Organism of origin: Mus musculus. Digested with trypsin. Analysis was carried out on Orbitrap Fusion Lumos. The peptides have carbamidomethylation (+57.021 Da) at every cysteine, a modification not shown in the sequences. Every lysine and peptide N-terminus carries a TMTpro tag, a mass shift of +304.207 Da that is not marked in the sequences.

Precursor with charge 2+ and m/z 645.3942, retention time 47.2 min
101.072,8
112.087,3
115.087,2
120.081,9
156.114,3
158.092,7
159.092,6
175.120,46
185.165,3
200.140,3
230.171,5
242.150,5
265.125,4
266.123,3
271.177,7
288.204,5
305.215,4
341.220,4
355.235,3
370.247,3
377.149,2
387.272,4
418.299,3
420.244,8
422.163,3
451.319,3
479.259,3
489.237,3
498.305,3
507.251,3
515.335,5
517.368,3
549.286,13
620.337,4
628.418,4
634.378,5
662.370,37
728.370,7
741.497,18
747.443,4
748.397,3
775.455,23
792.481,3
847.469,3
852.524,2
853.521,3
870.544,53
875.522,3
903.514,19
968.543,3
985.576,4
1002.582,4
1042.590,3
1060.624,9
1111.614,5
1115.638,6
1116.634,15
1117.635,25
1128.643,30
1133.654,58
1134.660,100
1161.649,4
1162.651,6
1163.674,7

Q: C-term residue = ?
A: Residue: arginine (R).

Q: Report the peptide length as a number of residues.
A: 8 residues.

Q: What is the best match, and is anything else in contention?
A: DELLQVLR
Confidence: 0.99
Competing matches: none

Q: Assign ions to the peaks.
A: 101.072 = imm Q; 112.087 = imm R-NH3; 158.092 = y1-NH3; 175.120 = y1; 242.150 = internal-LQ; 271.177 = y2-NH3; 288.204 = y2; 305.215 = cleaved tag; 341.220 = internal-LQV; 355.235 = internal-LLQ; 370.247 = y3-NH3; 387.272 = y3; 420.244 = b1; 498.305 = y4-NH3; 515.335 = y4; 549.286 = b2; 628.418 = y5; 634.378 = a3; 662.370 = b3; 741.497 = y6; 775.455 = b4; 853.521 = y7-NH3; 870.544 = y7; 875.522 = a5; 903.514 = b5; 1002.582 = b6